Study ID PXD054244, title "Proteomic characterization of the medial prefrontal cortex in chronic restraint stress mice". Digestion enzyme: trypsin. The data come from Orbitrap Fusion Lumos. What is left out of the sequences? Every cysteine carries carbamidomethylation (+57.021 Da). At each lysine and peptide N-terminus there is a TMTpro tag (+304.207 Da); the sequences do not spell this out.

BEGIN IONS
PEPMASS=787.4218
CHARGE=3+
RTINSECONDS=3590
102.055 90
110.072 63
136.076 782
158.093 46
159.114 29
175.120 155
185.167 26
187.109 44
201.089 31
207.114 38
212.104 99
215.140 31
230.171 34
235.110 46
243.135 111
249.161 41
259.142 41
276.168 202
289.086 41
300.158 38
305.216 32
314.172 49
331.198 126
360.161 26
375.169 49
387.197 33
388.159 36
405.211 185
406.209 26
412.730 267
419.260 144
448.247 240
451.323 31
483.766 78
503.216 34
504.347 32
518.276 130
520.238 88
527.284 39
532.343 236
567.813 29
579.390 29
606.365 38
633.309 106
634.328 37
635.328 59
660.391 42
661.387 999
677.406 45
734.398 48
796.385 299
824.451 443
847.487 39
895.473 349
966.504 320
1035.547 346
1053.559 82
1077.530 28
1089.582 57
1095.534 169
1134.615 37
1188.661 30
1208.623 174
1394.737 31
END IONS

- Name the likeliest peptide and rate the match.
  #1 NIEYAASVLEAVYIDETR (firm)

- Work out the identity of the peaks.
  661.387,b_3
136.076,imm Y
824.451,b_4
1035.547,b_7-H2O
796.385,y_6
532.343,b_2
276.168,y_2
405.211,y_3
1208.623,y_10
1095.534,y_9
175.120,y_1
419.260,b_1
243.135,internal IE
102.055,imm E
520.238,y_4
1053.559,b_7
314.172,internal LEA
158.093,y_1-NH3
235.110,internal YA
187.109,internal SV
259.142,y_2-NH3
300.158,internal EAV
207.114,internal YA-CO
1134.615,b_8-H2O
503.216,y_4-NH3
387.197,y_3-H2O
305.216,tag ion
504.347,a_2
215.140,internal IE-CO
201.089,internal EA
159.114,internal SV-CO
1077.530,y_9-H2O

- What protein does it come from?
  Dual specificity calcium/calmodulin-dependent 3',5'-cyclic nucleotide phosphodiesterase 1A (Pde1a, Q61481), residues 55 to 72.